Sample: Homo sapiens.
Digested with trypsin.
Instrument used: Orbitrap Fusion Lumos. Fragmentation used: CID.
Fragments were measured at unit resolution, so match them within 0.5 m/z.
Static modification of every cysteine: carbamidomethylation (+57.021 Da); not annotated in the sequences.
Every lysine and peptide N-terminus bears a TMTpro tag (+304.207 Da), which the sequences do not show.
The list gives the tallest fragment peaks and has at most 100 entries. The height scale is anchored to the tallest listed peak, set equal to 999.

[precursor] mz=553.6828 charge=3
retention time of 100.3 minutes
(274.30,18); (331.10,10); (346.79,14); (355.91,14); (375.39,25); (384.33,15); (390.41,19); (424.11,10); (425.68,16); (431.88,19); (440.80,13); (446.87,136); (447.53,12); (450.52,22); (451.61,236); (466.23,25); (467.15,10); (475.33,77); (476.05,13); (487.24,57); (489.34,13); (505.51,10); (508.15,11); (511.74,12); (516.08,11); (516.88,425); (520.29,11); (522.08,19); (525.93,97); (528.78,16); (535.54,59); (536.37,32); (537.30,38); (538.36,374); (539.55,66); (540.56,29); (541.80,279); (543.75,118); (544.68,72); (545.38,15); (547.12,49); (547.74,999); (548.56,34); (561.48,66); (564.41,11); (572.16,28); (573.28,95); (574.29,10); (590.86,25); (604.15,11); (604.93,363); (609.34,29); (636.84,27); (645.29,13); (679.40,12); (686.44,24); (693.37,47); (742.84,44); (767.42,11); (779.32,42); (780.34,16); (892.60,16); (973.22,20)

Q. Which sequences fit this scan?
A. TLFLLGTASK
ID confidence: almost certain, 99%
Could also be: none

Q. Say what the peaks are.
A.
m/z 446.87: b5^2
m/z 451.61: y1
m/z 475.33: b6^2
m/z 516.88: b7-18^2
m/z 525.93: b7^2
m/z 538.36: y2
m/z 539.55: y2 13C
m/z 547.74: p-18^3
m/z 561.48: b8^2
m/z 604.93: b9^2
m/z 609.34: y3
m/z 693.37: y4-17
m/z 779.32: b4
m/z 780.34: b4 13C

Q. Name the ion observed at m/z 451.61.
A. Identity of m/z 451.61: y1 - the last residue (K), charge 1+.